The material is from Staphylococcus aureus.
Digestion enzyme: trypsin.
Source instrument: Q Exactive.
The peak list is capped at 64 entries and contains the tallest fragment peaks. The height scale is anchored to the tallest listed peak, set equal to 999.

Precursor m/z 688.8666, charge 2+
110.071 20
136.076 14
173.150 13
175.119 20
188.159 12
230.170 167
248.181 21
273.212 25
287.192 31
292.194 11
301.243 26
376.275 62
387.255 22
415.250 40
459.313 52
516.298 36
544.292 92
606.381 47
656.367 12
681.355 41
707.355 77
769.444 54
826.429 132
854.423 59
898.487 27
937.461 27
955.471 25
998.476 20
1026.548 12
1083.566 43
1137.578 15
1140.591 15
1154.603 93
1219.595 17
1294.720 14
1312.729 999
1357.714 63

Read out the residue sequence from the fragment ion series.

Precursor (2+) at m/z 688.8666: neutral mass 1375.719 Da.

Starting from a proton (1.007), the b series reads from the N-terminus:
b1 287.192: +286.185 = G with the terminal +229.16
b2 415.250: +128.058 = Q
b3 544.292: +129.042 = E
b4 707.355: +163.063 = Y
b5 854.423: +147.068 = F
Difference between MH+ less water and the last b ion: 504.29 = perhaps K(+229.16) + M(+15.99) (order unknown)

Result: [TMT6plex]-GQEYF<504.29>, incomplete where a mass is shown.

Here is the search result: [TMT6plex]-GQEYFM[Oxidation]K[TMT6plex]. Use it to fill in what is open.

- M[Oxidation]K[TMT6plex]: calculated 504.293, observed 504.29
The whole peptide comes to 1375.721 Da, against 1375.719 measured.

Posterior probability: 0.99
Peaks accounted for: [(376.275, "y1"), (287.192, "b1"), (415.250, "b2"), (544.292, "b3"), (707.355, "b4"), (854.423, "b5"), (459.313, "y2-CH4SO"), (606.381, "y3-CH4SO"), (769.444, "y4-CH4SO"), (898.487, "y5-CH4SO"), (1026.548, "y6-CH4SO"), (937.461, "b6-CH4SO"), (387.255, "a2"), (516.298, "a3"), (826.429, "a5"), (136.076, "imm. Y"), (230.170, "whole tag")]